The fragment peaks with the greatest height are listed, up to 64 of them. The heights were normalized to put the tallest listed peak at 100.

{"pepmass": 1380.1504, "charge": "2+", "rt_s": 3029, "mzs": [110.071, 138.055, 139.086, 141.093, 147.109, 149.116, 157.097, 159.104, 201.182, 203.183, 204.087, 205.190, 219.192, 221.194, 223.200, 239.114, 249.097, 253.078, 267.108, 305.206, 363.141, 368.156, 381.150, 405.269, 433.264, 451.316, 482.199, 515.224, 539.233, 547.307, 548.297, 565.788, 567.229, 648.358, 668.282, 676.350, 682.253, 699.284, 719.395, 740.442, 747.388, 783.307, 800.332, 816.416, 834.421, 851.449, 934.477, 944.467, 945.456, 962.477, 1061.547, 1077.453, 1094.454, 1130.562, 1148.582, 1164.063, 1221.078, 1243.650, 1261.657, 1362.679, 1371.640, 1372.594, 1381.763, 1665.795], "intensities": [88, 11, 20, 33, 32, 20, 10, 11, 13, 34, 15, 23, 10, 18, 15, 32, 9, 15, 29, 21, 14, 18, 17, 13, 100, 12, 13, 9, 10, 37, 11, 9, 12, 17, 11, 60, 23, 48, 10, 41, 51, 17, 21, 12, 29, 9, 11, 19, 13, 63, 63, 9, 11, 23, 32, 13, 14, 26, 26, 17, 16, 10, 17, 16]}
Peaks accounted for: 699.28: y_5 | 800.33: y_6 +T | 1094.45: y_8 +FF | 433.26: b_1 +[iTRAQ8plex]-Q | 547.31: b_2 +N | 676.35: b_3 +E | 747.39: b_4 +A | 834.42: b_5 +S | 962.48: b_6 +Q | 1061.55: b_7 +V | 1148.58: b_8 +S | 1261.66: b_9 +I | 1362.68: b_10 +T | 1665.80: b_13 +STD | 1164.06: b_18++ | 1221.08: b_19++ +N | 682.25: y_5-NH3 | 783.31: y_6-NH3 | 1077.45: y_8-NH3 | 816.42: b_5-H2O | 944.47: b_6-H2O | 945.46: b_6-NH3 | 1130.56: b_8-H2O | 1243.65: b_9-H2O | 405.27: a_1 | 648.36: a_3 | 719.40: a_4 | 934.48: a_6 | 1371.64: precursor-NH3++ | 239.11: internal TH | 249.10: internal HE-H2O | 267.11: internal HE | 363.14: internal HEN-H2O | 368.16: internal THE | 381.15: internal HEN | 482.20: internal THEN | 515.22: internal FTHE | 567.23: internal HENW | 110.07: Imm-H
Proposed peptide: [iTRAQ8plex]-QNEASQVSITSTDFFTHENWN (prob. 0.99)
Formula: C113[13C]7H175N32[15N]O42 | Theoretical neutral mass: 2758.2778 Da | Precursor error: +3.1 ppm | Explained intensity: 71% | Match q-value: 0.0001 | Peptide ends: one end was not made by the enzyme | Order taken from the database: S11-D13, H17-E18, W20-N21

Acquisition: The sample material stems from Penaeus vannamei. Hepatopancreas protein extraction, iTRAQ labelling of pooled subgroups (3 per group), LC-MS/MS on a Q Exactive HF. Conditions of this sample: material: hepatopancreas; treatment: white spot syndrome virus infection; time: 12 h post infection. Digestion was done with trypsin. Run on Q Exactive HF.